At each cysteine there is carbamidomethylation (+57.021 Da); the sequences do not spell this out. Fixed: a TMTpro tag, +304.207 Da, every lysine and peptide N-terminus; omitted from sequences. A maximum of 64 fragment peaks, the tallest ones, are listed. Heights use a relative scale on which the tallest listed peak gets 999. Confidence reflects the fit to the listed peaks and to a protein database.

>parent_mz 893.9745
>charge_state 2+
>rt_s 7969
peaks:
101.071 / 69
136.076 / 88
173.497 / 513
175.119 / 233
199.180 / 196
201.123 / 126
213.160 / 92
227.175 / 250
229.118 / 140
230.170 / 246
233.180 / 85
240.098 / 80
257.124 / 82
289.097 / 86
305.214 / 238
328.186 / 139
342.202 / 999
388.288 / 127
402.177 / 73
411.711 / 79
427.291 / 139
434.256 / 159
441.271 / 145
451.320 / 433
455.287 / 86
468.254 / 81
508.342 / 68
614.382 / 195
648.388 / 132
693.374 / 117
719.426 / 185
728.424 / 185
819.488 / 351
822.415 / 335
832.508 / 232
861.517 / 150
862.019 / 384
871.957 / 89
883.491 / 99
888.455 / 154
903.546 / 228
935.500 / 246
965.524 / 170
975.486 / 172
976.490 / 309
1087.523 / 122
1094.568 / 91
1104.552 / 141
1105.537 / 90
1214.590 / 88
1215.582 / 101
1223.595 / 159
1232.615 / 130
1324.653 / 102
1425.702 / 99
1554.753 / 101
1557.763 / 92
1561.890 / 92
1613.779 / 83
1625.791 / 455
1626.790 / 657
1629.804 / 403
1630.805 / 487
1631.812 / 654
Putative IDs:
- GTTEEICQIYLR, probability 0.90
Mods: only the fixed ones
Chemical formula: C71[13C]7H128N18[15N]2O25S
Theoretical neutral mass: 1785.9256 Da
Precursor error: +5.0 ppm
Intensity explained: 15%
Bond coverage: 7 of 11
Source protein: Eukaryotic translation initiation factor 3 subunit C (Eif3c, Q8R1B4)
Protein's organism: Mus musculus
Precursor neutral mass: 1785.934 Da
Stretches of unproven order: T3-E4, C7-Q8, I9-L11
Peak annotations: 822.415 (b5) | 935.500 (b6) | 305.214 (intact tag) | 175.119 (y1) | 965.524 (y7) | 1223.595 (b8) | 693.374 (b4) | 1324.653 (y10) | 1425.702 (y11) | 1094.568 (y8) | 136.076 (imm Y) | 101.071 (imm Q)
Probable co-eluting peptide: EITALAPSTM(ox)K (2+), giving 451.320 (y1) | 648.388 (b3) | 719.426 (b4) | 832.508 (b5) | 883.491 (y5) | 903.546 (b6)

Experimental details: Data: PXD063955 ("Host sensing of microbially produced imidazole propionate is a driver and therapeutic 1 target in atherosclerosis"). The biological source of the sample is Mus musculus. The peptides come from proteins digested with trypsin. Setup: Orbitrap Fusion, HCD.